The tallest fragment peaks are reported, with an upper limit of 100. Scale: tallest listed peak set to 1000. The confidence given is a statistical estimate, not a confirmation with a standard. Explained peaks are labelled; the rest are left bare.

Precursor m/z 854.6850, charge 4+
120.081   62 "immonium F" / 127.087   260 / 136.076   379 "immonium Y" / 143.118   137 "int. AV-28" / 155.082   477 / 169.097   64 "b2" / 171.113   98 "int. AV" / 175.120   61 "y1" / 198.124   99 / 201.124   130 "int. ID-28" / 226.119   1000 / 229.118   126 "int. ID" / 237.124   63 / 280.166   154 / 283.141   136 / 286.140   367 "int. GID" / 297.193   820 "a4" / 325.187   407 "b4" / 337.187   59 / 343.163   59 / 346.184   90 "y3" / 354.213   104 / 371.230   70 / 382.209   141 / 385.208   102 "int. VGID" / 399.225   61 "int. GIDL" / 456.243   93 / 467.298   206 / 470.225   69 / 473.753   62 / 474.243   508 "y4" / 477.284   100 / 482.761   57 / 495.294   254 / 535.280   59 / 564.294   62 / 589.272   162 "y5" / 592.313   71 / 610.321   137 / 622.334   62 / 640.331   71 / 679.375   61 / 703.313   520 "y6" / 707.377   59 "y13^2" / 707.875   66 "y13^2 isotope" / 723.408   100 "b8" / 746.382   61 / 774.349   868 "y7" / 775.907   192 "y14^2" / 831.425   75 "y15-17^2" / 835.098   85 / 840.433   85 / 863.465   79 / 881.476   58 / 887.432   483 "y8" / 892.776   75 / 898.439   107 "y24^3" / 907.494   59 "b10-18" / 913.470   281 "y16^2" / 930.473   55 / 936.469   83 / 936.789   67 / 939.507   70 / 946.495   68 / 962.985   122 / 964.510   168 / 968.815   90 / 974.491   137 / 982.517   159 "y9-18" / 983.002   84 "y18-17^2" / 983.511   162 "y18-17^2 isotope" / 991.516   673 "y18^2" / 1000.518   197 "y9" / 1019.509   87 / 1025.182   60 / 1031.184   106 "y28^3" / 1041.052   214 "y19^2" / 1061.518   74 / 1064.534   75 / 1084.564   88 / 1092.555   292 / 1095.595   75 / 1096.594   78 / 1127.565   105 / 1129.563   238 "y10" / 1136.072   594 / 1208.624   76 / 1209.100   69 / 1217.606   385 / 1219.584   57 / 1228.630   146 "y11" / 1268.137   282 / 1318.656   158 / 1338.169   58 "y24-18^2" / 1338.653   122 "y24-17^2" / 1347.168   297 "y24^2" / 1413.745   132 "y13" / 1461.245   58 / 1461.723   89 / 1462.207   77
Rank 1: PAVGIDLGTTYSC(cam)VGVFQHGKVEIIANDQGNR - strong, 90%; or PAVGIDGLTTYSC(cam)VGVFQHGKVEIIANDQGNR - very weak, 5%
PTMs: carbamidomethylation on C13
Chemical formula: C148H235N43O48S
Mass error: +3.5 ppm
Cleavages seen: 18 of 31
Protein's organism: Homo sapiens
Precursor neutral mass: 3414.711 Da
Order taken from the database: P1-A2, V3-G4, I5-G8, T9-C13, G15-V16, F17-Q18, G20-K21, G30-N31

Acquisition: This sample is of Homo sapiens origin. Spectra were acquired by HCD fragmentation.